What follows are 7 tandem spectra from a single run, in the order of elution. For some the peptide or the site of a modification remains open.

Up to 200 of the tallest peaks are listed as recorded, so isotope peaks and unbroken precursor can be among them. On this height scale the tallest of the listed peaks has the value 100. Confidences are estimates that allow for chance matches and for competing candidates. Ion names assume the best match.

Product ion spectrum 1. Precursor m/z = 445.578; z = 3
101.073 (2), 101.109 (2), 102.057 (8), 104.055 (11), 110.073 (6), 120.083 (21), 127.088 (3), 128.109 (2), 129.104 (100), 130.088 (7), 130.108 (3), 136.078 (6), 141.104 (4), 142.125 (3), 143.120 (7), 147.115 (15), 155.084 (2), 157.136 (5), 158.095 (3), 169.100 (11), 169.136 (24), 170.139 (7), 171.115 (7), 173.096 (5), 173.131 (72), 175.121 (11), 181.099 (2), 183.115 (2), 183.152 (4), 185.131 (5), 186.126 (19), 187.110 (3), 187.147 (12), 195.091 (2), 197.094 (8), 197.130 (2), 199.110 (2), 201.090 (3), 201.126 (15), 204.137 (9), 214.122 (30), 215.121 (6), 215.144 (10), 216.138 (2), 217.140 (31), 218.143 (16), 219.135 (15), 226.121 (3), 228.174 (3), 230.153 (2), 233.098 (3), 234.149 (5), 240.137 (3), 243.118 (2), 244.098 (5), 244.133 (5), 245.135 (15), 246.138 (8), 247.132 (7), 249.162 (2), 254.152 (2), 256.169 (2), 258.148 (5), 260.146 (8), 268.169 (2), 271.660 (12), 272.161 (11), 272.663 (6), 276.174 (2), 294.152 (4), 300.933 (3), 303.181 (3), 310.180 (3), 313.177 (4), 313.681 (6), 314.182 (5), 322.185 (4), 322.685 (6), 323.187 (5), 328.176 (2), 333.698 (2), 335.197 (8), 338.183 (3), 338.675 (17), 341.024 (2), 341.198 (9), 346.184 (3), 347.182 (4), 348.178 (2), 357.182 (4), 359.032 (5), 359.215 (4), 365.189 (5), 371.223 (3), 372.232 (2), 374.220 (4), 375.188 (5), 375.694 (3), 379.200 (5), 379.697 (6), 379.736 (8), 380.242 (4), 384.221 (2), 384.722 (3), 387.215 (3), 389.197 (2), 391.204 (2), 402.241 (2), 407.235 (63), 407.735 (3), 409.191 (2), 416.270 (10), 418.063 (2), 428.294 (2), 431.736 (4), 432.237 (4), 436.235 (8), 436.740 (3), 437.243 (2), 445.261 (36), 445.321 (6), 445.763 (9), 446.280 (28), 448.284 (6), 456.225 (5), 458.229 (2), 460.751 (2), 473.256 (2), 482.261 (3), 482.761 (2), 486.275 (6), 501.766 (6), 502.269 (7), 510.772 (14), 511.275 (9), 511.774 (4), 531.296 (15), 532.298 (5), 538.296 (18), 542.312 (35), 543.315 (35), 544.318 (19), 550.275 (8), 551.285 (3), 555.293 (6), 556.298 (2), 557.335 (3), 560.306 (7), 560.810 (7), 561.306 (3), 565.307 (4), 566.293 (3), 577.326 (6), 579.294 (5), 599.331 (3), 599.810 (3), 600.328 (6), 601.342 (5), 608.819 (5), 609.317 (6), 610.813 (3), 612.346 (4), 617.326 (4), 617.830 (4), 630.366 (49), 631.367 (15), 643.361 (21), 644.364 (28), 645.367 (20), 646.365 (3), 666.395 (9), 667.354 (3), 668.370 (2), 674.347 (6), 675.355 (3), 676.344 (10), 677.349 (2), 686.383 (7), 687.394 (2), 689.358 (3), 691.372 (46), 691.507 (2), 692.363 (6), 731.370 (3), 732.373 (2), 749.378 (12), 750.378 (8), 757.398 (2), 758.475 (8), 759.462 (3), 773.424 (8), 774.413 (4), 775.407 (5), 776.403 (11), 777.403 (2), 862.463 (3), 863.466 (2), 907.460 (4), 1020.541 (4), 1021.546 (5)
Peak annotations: y1 +K (147.115), y2 +S (234.149), y3 +T (335.197), y4 +I (448.284), y5 +E (577.326), y6 +N (691.372), y9++ +RS[+27.9949]I (538.296), b2 +MK (260.146), b5 +RS[+27.9949]I (644.364), b5++ (322.685), y1-H2O (129.104), y1-NH3 (130.088), y2-H2O (216.138), y5-NH3 (560.306), y6-NH3 (674.347), b2-NH3 (243.118), b5-H2O++ (313.681), imm. K (101.109), imm. E (102.057), imm. M (104.055), y1-H2O isotope (130.108), b5-H2O++ isotope (314.182), y5-NH3 isotope (561.306), b5 isotope (645.367), b5 2nd isotope (646.365), y6-NH3 isotope (675.355)
Candidate: MKRS[+27.9949]INEITSK
Confidence: fairly high
Runners-up: none
Formula: C55H99N17O19S
Calculated mass: 1333.7024 Da
Intensity explained: 21%
Backbone bonds with an ion: 7 of 10
From protein: Toxic anion resistance protein (yaaN, A0A1D2LUV1)
Location: 136-146
Stretches of unproven order: M1-K2, R3-I5

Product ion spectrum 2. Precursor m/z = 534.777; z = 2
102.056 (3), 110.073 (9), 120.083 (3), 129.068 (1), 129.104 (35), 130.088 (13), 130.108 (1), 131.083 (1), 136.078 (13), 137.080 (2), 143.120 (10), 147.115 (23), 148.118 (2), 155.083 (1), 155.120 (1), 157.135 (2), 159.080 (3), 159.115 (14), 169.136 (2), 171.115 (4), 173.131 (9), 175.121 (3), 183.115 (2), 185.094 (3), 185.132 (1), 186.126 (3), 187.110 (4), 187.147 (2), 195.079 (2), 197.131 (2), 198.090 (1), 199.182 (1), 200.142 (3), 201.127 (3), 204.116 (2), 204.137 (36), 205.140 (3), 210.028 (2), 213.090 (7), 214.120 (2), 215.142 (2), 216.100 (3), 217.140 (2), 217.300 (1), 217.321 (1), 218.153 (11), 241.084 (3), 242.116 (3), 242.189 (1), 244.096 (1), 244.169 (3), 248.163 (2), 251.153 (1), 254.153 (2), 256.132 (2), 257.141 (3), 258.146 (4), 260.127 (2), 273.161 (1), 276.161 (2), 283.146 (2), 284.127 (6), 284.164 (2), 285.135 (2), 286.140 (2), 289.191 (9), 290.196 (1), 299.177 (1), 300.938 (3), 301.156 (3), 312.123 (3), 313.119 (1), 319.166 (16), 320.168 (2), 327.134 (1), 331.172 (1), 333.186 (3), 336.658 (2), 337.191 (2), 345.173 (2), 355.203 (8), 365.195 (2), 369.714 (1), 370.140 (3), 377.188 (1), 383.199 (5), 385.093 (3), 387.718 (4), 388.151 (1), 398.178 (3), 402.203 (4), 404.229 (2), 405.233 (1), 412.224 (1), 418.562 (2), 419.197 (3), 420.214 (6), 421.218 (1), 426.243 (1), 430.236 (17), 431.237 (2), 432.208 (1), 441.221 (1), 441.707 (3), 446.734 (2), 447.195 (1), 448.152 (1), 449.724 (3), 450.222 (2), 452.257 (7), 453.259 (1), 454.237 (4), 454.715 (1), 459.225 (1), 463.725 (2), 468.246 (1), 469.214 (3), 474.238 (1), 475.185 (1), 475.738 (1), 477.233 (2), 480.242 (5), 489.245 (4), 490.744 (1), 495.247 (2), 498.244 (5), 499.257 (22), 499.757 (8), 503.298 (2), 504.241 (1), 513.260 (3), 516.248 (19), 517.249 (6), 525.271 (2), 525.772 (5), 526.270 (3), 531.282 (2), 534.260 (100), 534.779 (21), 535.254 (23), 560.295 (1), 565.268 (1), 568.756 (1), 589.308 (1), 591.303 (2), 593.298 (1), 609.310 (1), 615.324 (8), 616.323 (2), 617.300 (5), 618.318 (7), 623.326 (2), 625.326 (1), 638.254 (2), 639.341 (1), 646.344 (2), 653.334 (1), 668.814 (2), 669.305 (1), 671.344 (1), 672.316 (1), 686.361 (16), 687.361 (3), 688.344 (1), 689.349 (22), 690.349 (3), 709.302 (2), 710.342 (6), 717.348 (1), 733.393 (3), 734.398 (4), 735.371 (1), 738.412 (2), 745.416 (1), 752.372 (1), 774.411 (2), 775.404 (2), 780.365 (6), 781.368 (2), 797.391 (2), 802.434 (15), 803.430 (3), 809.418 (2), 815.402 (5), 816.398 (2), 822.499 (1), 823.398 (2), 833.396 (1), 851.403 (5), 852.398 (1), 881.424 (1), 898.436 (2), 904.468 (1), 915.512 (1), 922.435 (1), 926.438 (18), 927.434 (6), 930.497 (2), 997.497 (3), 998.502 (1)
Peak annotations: y1 +K (147.115), y2 +A (218.153), y3 +A (289.191), y4 +Y (452.257), y5 +Y (615.324), y6 +A (686.361), y7 +E (815.402), y8 +T[-18.0106] (898.436), y8++ (449.724), y9 +V (997.497), y9++ (499.257), b2 +AV (171.115), b3 +T[-18.0106] (254.153), b4 +E (383.199), b5 +A (454.237), b6 +Y (617.300), b7 +Y (780.365), b8 +A (851.403), b9 +A (922.435), y1-H2O (129.104), y1-NH3 (130.088), y2-H2O (200.142), y2-NH3 (201.127), y7-H2O (797.391), y8-NH3 (881.424), y9-NH3++ (490.744), b8-H2O (833.396), a2 (143.120), a4 (355.203), a5 (426.243), a6 (589.308), a7 (752.372), precursor-H2O++ (525.772), precursor++ (534.779), int(T[-18.0106]EA) (284.127), int(AYY) (398.178), int(T[-18.0106]EAY) (447.195), int(AYYA) (469.214), imm. E (102.056), imm. Y (136.078), y1-H2O isotope (130.108), imm. Y isotope (137.080), y1 isotope (148.118), y3 isotope (290.196), y8++ isotope (450.222), y4 isotope (453.259), y9++ isotope (499.757), precursor-H2O++ isotope (526.270), y5 isotope (616.323), y6 isotope (687.361), b7 isotope (781.368), y7 isotope (816.398), y9 isotope (998.502)
Candidate: AVT[-18.0106]EAYYAAK
Confidence: fairly high
Runners-up: none
Formula: C50H73N11O15
Calculated mass: 1067.5288 Da
Intensity explained: 34%
Backbone bonds with an ion: 9 of 9
From protein: peptidylprolyl isomerase (BTBSAS_90081, A0A1D2KYS8)
Location: 255-264
Stretches of unproven order: none

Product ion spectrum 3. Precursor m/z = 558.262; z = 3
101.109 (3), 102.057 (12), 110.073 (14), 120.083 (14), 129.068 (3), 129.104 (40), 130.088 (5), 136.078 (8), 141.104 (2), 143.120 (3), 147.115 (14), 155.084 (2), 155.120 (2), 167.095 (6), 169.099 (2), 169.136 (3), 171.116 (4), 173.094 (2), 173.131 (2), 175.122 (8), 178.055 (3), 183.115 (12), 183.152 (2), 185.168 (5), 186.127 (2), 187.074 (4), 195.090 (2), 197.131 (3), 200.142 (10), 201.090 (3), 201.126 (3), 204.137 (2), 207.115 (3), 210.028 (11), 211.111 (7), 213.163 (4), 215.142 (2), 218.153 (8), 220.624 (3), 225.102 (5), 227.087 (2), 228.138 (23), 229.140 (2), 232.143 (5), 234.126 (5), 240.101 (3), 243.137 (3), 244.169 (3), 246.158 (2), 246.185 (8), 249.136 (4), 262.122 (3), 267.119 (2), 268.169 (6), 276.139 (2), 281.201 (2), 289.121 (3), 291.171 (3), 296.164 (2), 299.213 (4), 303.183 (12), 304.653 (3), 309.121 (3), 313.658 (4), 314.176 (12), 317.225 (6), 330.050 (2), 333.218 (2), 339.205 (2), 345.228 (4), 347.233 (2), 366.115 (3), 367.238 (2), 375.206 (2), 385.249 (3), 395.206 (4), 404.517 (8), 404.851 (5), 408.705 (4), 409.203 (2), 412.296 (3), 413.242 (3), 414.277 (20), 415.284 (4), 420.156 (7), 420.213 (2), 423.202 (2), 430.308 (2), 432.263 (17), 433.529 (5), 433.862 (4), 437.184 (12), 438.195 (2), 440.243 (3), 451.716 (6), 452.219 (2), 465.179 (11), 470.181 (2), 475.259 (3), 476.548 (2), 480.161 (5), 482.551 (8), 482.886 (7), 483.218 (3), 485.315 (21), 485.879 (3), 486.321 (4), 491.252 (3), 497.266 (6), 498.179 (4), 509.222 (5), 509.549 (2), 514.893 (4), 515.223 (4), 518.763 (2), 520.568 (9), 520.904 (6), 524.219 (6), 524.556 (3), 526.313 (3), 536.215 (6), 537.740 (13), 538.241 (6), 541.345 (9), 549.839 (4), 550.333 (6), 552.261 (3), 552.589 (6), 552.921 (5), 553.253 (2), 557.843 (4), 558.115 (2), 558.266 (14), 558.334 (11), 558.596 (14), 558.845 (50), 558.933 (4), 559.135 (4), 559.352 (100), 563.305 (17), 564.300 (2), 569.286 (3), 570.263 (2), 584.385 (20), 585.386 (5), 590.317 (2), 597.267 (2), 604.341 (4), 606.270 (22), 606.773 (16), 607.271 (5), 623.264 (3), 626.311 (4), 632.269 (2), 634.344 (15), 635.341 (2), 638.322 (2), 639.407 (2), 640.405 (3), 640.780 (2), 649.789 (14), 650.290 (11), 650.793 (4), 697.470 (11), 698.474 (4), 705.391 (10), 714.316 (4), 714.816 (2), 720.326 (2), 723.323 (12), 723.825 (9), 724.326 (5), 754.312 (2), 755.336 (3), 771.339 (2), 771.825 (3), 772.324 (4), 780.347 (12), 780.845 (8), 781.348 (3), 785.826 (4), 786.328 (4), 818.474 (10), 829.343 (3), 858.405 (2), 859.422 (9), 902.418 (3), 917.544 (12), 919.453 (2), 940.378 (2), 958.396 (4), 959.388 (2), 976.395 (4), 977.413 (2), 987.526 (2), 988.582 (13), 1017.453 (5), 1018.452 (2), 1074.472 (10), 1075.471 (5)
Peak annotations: y1 +R (175.122), y2 +A (246.158), y3 +G (303.183), y4 +H[+57.0215] (497.266), y4++ (249.136), y5 +E (626.311), y5++ (313.658), y7 +FE (902.418), y7++ (451.716), y8 +D (1017.453), y9 +G (1074.472), y9++ (537.740), y10++ +H (606.270), y11++ +S (649.789), y11+++ (433.529), y12++ +F (723.323), y12+++ (482.551), y13++ +N (780.347), y13+++ (520.568), b2 +LN (228.138), b3 +F (375.206), b12++ (714.316), y5-H2O++ (304.653), y10-H2O++ (597.267), y11-H2O++ (640.780), y13-NH3++ (771.825), b2-NH3 (211.111), a2 (200.142), precursor-H2O+++ (552.261), precursor-NH3+++ (552.589), imm. E (102.057), imm. H (110.073), imm. F (120.083), b2 isotope (229.140), y11+++ isotope (433.862), y7++ isotope (452.219), y12+++ isotope (482.886), y12+++ 2nd isotope (483.218), y13+++ isotope (520.904), y9++ isotope (538.241), precursor-NH3+++ isotope (552.921), precursor-NH3+++ 2nd isotope (553.253), y10++ isotope (606.773), y10++ 2nd isotope (607.271), y11++ isotope (650.290), y11++ 2nd isotope (650.793), b12++ isotope (714.816), y12++ isotope (723.825), y12++ 2nd isotope (724.326), y13-NH3++ isotope (772.324), y13++ isotope (780.845), y13++ 2nd isotope (781.348), y8 isotope (1018.452), y9 isotope (1075.471)
Candidate: LNFSHGDFEEH[+57.0215]GAR
Confidence: medium
Runners-up: none

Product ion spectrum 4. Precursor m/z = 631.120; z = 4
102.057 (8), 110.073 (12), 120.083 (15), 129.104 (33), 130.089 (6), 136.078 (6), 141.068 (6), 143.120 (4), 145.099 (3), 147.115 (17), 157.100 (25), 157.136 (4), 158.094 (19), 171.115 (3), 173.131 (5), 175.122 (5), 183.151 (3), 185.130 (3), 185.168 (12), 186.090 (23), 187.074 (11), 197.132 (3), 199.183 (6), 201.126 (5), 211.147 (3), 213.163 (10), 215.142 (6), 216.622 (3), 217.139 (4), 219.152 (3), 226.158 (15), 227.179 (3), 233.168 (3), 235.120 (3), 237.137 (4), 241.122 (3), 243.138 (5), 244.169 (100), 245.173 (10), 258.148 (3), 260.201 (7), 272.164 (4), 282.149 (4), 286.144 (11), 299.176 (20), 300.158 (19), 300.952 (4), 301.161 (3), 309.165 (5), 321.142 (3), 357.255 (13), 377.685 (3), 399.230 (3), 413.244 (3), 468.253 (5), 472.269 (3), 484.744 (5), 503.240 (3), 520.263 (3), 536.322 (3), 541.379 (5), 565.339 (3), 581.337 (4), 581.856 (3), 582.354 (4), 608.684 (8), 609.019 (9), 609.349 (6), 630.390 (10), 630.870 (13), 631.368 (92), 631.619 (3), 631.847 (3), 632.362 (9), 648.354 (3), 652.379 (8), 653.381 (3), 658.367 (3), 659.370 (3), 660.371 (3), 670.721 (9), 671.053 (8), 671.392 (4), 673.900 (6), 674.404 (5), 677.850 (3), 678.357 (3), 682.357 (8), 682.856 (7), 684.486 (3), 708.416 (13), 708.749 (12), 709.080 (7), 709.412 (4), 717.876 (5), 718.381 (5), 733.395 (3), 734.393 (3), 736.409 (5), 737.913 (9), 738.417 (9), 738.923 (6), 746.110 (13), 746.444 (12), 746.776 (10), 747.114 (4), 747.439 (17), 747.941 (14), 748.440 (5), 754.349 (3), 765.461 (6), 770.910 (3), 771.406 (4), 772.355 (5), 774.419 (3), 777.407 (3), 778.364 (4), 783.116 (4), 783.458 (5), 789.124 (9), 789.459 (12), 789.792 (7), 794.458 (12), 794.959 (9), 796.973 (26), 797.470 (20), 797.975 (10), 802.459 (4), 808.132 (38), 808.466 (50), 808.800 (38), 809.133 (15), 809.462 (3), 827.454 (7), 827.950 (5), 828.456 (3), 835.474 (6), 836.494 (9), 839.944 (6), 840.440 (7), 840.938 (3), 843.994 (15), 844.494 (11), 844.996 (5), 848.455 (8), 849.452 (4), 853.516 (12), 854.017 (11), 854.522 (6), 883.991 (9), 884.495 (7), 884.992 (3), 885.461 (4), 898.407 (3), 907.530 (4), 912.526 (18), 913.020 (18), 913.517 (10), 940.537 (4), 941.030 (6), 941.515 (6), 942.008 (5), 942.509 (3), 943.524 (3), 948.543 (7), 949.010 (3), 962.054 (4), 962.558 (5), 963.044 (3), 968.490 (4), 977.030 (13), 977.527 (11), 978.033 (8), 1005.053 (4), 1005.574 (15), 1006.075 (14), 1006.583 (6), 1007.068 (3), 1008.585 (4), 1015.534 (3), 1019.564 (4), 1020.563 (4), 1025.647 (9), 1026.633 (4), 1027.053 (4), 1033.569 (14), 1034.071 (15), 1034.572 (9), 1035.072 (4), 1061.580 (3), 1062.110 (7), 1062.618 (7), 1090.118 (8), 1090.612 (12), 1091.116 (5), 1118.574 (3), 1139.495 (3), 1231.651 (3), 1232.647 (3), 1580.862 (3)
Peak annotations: y1 +K (147.115), y2 +P (244.169), y3 +L (357.255), y5 +AI (541.379), y13++ (737.913), y14++ +I (794.458), y15++ +V (843.994), y16++ +H (912.526), y16+++ (608.684), y17++ +V (962.054), y18++ +S (1005.574), y18+++ (670.721), y19++ +L (1062.110), y19+++ (708.416), y20+++ +L (746.110), y21+++ +E (789.124), y22+++ +G (808.132), b2 +VG (157.100), b3 +E (286.144), b4 +L (399.230), b8 (835.474), b16++ (883.991), y1-NH3 (130.089), y2-H2O (226.158), b6-H2O (581.337), a2 (129.104), a3 (258.148), int(AI-CO) (157.136), int(LS-CO) (173.131), int(IP-CO) (183.151), int(AI) (185.130), int(VI-CO) (185.168), int(GE) (187.074), int(LL-CO) (199.183), int(LS) (201.126), int(IP) (211.147), int(VI) (213.163), int(EL-CO) (215.142), int(LL) (227.179), int(VH) (237.137), int(EL) (243.138), int(GEL-H2O) (282.149), int(GEL) (300.158), int(GELL) (413.244), imm. E (102.057), imm. H (110.073), y2 isotope (245.173), int(GEL) isotope (301.161), y16+++ isotope (609.019), y16+++ 2nd isotope (609.349), y18+++ isotope (671.053), y18+++ 2nd isotope (671.392), y19+++ isotope (708.749), y19+++ 2nd isotope (709.080), y19+++ 3rd isotope (709.412), y13++ isotope (738.417), y13++ 2nd isotope (738.923), y20+++ isotope (746.444), y20+++ 2nd isotope (746.776), y20+++ 3rd isotope (747.114), y21+++ isotope (789.459), y21+++ 2nd isotope (789.792), y14++ isotope (794.959), y22+++ isotope (808.466), y22+++ 2nd isotope (808.800), y22+++ 3rd isotope (809.133), y15++ isotope (844.494), y15++ 2nd isotope (844.996), b16++ isotope (884.495), b16++ 2nd isotope (884.992), y16++ isotope (913.020), y16++ 2nd isotope (913.517), y17++ isotope (962.558), y18++ isotope (1006.075), y18++ 2nd isotope (1006.583), y19++ isotope (1062.618)
Candidate: VGELLSVHVIPRPH[+15.9949]TDVDAILPK
Confidence: very low
Runners-up: VGELLSVHVIPRP[+15.9949]HTDVDAILPK - very low; VGELLSVHVIP[+15.9949]RPHTDVDAILPK - very low
Too few site-determining ions to place the modification firmly.

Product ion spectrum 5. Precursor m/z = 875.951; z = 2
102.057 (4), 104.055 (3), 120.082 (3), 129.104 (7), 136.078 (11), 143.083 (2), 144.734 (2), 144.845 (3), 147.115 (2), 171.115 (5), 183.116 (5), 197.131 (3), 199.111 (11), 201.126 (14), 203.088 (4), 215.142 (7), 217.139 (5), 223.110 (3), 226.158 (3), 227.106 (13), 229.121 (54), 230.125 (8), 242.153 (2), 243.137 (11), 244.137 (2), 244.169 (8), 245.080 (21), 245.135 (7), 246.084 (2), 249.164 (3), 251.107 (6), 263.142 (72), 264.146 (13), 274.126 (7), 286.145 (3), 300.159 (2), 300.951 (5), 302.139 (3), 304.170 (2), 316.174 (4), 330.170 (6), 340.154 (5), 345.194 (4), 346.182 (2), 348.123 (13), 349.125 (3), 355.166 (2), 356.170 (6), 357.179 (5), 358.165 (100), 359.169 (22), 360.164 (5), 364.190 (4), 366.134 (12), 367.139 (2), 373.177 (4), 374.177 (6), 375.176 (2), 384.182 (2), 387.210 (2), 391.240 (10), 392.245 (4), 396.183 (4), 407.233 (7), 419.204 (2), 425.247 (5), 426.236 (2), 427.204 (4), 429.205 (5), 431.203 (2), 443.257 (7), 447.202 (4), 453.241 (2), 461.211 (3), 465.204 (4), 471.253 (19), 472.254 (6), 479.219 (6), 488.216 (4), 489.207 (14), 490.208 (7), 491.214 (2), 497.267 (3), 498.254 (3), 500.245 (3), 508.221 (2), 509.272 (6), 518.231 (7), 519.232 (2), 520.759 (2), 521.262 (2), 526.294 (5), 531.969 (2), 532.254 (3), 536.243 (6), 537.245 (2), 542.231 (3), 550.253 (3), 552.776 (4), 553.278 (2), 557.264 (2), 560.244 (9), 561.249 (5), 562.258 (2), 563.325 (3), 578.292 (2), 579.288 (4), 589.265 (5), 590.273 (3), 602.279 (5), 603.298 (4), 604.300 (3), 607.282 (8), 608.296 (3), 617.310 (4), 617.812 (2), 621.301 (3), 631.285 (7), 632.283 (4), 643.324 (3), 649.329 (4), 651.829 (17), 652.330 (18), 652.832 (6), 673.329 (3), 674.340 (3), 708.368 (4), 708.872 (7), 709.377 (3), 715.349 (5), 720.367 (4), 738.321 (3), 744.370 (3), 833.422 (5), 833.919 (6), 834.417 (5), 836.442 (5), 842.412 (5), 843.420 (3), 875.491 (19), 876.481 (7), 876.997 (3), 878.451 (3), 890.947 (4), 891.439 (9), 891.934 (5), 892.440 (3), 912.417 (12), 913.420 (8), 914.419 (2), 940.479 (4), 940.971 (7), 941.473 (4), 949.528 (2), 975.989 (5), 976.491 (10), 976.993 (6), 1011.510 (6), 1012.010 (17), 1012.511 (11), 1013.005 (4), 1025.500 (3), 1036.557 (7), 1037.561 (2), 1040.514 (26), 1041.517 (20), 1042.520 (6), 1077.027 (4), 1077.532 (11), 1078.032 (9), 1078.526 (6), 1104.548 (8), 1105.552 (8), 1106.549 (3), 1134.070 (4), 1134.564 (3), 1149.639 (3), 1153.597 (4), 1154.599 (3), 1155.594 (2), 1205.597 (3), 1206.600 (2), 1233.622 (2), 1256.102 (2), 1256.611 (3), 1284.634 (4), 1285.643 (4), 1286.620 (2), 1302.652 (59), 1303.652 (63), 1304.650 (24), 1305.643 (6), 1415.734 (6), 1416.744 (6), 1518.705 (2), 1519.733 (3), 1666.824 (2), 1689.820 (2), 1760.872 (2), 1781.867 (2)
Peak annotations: y1 +K (147.115), y2 +P (244.169), y3 +Y (407.233), y5 +GV (563.325), y7 +SW (836.442), y8 +L (949.528), y9 +S (1036.557), y10 +L (1149.639), b2 +[+26.0157]-EA (227.106), b3 +F (374.177), b4 +N (488.216), b6 +NL (715.349), y1-H2O (129.104), y2-H2O (226.158), a2 (199.111), a3 (346.182), imm. E (102.057), imm. F (120.082), imm. Y (136.078), y9 isotope (1037.561)
Candidate: [+26.0157]-EAFNNLSLSWGVYPK
Confidence: very low
Runners-up: none

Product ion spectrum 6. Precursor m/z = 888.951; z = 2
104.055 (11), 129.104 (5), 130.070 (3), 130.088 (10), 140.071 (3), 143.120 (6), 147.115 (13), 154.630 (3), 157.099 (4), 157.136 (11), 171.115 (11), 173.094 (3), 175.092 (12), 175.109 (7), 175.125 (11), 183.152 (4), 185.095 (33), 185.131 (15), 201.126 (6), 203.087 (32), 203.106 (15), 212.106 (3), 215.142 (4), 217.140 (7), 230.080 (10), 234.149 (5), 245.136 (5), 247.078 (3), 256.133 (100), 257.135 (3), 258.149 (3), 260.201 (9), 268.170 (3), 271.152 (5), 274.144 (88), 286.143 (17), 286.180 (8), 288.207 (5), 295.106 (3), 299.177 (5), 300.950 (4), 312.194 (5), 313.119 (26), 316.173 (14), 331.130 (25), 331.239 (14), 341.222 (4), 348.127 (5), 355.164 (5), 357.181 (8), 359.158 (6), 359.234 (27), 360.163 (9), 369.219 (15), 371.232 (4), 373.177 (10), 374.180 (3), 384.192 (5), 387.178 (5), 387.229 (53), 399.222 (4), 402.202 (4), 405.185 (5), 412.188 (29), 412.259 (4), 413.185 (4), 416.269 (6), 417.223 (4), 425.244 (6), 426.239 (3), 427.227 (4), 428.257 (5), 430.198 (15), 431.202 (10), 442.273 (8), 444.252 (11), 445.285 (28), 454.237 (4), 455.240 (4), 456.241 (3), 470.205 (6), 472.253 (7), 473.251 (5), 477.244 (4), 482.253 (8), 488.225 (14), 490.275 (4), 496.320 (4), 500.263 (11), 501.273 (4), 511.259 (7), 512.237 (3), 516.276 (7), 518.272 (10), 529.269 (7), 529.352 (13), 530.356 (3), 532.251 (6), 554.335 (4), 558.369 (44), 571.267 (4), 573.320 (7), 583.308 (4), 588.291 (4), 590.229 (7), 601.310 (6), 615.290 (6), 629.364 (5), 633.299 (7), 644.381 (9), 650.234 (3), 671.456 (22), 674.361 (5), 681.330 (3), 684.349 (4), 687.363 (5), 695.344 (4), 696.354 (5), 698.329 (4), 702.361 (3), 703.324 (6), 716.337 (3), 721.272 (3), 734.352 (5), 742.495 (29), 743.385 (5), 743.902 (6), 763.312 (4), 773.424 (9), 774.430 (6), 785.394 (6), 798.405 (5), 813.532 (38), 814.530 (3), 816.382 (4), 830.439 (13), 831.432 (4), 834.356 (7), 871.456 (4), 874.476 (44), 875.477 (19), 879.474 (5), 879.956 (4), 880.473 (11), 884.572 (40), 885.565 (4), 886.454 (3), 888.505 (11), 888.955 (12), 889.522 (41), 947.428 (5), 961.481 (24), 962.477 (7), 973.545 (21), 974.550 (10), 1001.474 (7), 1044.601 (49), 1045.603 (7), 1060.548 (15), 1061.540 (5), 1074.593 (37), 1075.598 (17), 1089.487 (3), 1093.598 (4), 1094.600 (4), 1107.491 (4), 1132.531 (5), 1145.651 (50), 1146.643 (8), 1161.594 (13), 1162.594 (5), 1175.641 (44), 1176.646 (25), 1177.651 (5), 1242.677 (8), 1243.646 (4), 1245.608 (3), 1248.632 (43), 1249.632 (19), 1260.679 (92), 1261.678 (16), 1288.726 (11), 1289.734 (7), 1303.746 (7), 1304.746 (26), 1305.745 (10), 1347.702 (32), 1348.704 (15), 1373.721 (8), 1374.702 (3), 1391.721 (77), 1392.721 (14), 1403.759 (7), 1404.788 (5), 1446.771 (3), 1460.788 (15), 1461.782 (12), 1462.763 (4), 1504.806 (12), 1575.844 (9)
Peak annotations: y4 (516.276), y5 +L (629.364), y7 +SN (830.439), y8 +M (961.481), y9 +V (1060.548), y10 +T (1161.594), y11 +S (1248.632), y12 +V (1347.702), y12++ (674.361), y13 +V (1446.771), b2 +N[+0.9840]N (230.080), b3 +T (331.130), b4 +V (430.198), b5 +V (529.269), b3-H2O (313.119), b4-H2O (412.188), b5-H2O (511.259), b5-NH3 (512.237), b8-H2O (798.405), a4 (402.202), a5 (501.273), precursor++ (888.955), imm. M (104.055), y8 isotope (962.477), y10 isotope (1162.594), y11 isotope (1249.632), y12 isotope (1348.704)
Candidate: N[+0.9840]NTVVSTVMSNLGFHR
Confidence: low
Runners-up: NN[+0.9840]TVVSTVMSNLGFHR - low
Too few site-determining ions to place the modification firmly.
From protein: Phosphoglucosamine mutase (glmM, A0A1D2JTH2)
Location: 279-294

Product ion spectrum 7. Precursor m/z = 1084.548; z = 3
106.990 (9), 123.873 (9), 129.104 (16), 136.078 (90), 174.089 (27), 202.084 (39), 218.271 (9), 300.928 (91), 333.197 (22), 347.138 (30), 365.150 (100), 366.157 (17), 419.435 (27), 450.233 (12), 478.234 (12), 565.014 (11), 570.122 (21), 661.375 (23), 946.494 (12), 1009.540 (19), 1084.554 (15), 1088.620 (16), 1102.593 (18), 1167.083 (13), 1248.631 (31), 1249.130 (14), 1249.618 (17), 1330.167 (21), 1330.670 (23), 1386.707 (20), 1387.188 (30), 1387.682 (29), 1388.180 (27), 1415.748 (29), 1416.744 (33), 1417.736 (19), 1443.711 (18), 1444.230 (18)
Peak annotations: y2 +WK (333.197), y13 (1416.744), y19++ (1009.540), y20++ +W (1102.593), y21++ +E (1167.083), y22++ +Y (1248.631), y23++ +Y (1330.167), y24++ +N (1387.188), y25++ +I (1443.711), b2 +NS (202.084), b3 +Y (365.150), b4 +I (478.234), y1-H2O (129.104), b3-H2O (347.138), a2 (174.089), imm. Y (136.078), b3 isotope (366.157), y22++ isotope (1249.130), y23++ isotope (1330.670), y24++ isotope (1387.682), y24++ 2nd isotope (1388.180), y13 isotope (1417.736)
Candidate: NSYINYYEWALSMAKPGAMIVADN[+0.9840]TLWK isolated at M+1
Confidence: medium
Runners-up: NSYINYYEWALSMAKPGAMIVADNTLWK isolated at M+2 - very low
Deamidation and a 13C precursor both add about 1 Da.

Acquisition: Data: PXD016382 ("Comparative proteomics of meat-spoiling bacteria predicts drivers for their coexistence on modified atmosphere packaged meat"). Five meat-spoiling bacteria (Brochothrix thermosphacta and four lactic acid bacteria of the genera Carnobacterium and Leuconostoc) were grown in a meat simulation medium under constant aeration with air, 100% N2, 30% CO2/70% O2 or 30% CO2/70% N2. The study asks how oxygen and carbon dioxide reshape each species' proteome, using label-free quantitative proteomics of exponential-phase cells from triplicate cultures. Experimental condition: material: bacterial cells; medium: meat simulation medium; time: exponential growth phase. The protease used was trypsin. Measured on Q Exactive HF-X (HCD).